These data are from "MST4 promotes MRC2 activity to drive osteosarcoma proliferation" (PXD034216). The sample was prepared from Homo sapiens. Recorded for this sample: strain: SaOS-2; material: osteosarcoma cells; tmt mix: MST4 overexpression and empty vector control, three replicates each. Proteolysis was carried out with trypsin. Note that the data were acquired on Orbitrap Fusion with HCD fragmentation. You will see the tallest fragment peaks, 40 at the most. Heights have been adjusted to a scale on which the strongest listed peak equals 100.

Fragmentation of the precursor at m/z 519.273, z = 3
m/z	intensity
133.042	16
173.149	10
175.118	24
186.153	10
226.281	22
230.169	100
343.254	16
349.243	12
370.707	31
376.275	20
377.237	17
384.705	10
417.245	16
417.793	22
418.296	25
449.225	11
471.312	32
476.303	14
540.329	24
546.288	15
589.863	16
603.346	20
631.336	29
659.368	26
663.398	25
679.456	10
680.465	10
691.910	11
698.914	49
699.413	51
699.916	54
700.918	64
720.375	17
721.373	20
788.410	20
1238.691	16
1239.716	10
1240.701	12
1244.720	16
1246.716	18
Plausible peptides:
  (+229.16)-LQC(+57.02)HEIELER (prob. 0.99)
Calculated mass: 1554.8027 Da
Share of listed intensity explained: 36%
Bonds covered: 8 of 9
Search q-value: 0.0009
Precursor neutral mass: 1554.797 Da
Stretches of unproven order: L8-E9
Labelled peaks:
133.042	16	immonium C(cam)
173.149	10	n/a
175.118	24	y1
186.153	10	n/a
226.281	22	n/a
230.169	100	cleaved tag
343.254	16	b1
349.243	12	n/a
370.707	31	n/a
376.275	20	n/a
377.237	17	n/a
384.705	10	b4(2+)
417.245	16	y3
417.793	22	n/a
418.296	25	n/a
449.225	11	b5(2+)
471.312	32	b2
476.303	14	n/a
540.329	24	n/a
546.288	15	y4
589.863	16	n/a
603.346	20	a3
631.336	29	b3
659.368	26	y5
663.398	25	n/a
679.456	10	n/a
680.465	10	n/a
691.910	11	n/a
698.914	49	n/a
699.413	51	n/a
699.916	54	n/a
700.918	64	n/a
720.375	17	n/a
721.373	20	n/a
788.410	20	y6
1238.691	16	n/a
1239.716	10	n/a
1240.701	12	n/a
1244.720	16	n/a
1246.716	18	n/a